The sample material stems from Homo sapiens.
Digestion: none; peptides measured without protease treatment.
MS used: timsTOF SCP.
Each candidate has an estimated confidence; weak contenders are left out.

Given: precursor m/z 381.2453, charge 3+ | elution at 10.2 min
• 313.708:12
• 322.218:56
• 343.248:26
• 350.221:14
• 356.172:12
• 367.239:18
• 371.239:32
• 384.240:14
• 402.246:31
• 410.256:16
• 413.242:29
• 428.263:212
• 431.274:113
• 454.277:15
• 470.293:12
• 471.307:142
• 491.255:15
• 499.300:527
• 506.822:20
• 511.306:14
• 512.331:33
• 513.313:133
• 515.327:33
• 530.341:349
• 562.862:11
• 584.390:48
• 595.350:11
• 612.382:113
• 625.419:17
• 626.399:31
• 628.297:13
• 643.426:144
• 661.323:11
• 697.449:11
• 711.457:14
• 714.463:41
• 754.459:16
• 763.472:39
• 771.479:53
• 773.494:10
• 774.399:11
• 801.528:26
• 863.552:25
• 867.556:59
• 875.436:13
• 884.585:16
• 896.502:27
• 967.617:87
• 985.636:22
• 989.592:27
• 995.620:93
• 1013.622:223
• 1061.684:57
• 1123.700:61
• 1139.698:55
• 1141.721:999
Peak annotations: 313.708 y5-17^2, 322.218 y5^2, 343.248 a3, 371.239 b3, 384.240 int(VRQ), 410.256 b4-18, 428.263 b4, 431.274 y3, 471.307 a5, 499.300 b5, 512.331 y4-18, 513.313 y4-17, 530.341 y4, 584.390 a6, 595.350 b6-17, 612.382 b6, 626.399 y5-17, 643.426 y5, 697.449 y6-17, 711.457 b7, 714.463 y6, 754.459 y7-17, 771.479 y7, 867.556 b8, 884.585 y8, 967.617 y9-18, 985.636 y9, 995.620 b9, 1141.721 precursor
Best candidate: RTLGAIVRQK
Match confidence: high, 99%
Elemental formula: C49H92N18O13
Theoretical neutral mass: 1140.7091 Da
Mass error: +4.3 ppm
Matched intensity: 80%
Bond coverage: 9 of 9
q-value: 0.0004
Measured neutral mass: 1140.714 Da
Residues the ladder does not order: none